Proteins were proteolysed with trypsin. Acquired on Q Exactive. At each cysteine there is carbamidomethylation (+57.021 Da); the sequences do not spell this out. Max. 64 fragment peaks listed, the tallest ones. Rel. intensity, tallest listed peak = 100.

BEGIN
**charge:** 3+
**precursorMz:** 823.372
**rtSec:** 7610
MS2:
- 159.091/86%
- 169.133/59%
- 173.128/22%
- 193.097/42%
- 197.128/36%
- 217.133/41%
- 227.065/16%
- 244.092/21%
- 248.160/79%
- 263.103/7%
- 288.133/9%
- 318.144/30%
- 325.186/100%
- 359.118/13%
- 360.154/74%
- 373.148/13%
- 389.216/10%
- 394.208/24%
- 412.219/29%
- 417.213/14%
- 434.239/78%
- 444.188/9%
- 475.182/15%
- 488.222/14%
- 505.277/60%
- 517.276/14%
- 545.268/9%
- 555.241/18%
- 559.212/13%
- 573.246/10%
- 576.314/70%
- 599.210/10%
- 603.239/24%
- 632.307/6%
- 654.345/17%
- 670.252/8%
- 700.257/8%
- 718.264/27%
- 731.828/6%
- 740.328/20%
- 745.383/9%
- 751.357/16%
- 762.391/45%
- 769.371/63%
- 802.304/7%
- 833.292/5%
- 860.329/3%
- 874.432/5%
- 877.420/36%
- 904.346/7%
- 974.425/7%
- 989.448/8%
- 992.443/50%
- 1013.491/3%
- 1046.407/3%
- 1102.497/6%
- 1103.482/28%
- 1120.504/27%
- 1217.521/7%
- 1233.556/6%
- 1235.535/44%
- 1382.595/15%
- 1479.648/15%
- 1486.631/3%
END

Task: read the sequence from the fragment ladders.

The precursor has m/z 823.372 and charge 3+, which gives a neutral mass of 2467.094 Da.

y fragments, read from the C-terminus, starting with one water and one proton (19.018):
y2 248.160: +229.142 = a gap (could be K + T, in either order)
y3 434.239: +186.079 = W
y4 505.277: +71.038 = A
y5 576.314: +71.037 = A
y6 762.391: +186.077 = W
y7 877.420: +115.029 = D
y8 992.443: +115.023 = D
y9 1120.504: +128.061 = Q
y10 1235.535: +115.031 = D
y11 1382.595: +147.060 = F
y12 1479.648: +97.053 = P
From: last y ion; to: whole peptide (MH+); difference: 988.45 = residues left unassigned

From a start of one proton (1.007), the b ions read from the N-terminal end:
b ion 318.144: +317.137 = a gap (could be M + W, in either order)
b ion 417.213: +99.069 = V
b ion 545.268: +128.055 = Q
b ion 632.307: +87.039 = S
b ion 745.383: +113.076 = L/I
b ion 874.432: +129.049 = E
b ion 989.448: +115.016 = D

So far the sequence reads (317.137 Da)VQSLEDPFDQDDWAAW(229.142 Da), with masses in place of the unread parts. Mass does not tell L from I, so L stands for either.

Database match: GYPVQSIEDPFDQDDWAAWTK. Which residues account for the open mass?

317.137: GYP, 317.138 by calculation
229.142: TK, 229.143 by calculation
Calculated mass 2467.097 Da; observed 2467.094 Da.

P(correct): 99%
Assigned peaks: imm W = 159.09, internal-PV-CO = 169.13, a2 = 193.10, internal-PV = 197.13, internal-DQ = 244.09, y2 = 248.16, internal-FD = 263.10, internal-WT = 288.13, b3 = 318.14, internal-PVQ = 325.19, internal-DQD = 359.12, internal-DPF = 360.15, internal-DWA = 373.15, a4 = 389.22, internal-PVQS = 412.22, b4 = 417.21, y3 = 434.24, internal-DWAA = 444.19, internal-DPFD = 475.18, y4 = 505.28, a5 = 517.28, b5 = 545.27, y5 = 576.31, internal-PFDQD = 603.24, b6 = 632.31, internal-PVQSIE = 654.35, internal-PFDQDD = 718.26, y12²⁺ = 740.33, b7 = 745.38, y6 = 762.39, b8 = 874.43, y7 = 877.42, y8-H2O = 974.43, b9 = 989.45, y8 = 992.44, y9-H2O = 1102.50, y9-NH3 = 1103.48, y9 = 1120.50, y10-H2O = 1217.52, y10 = 1235.54, y11 = 1382.60, y12 = 1479.65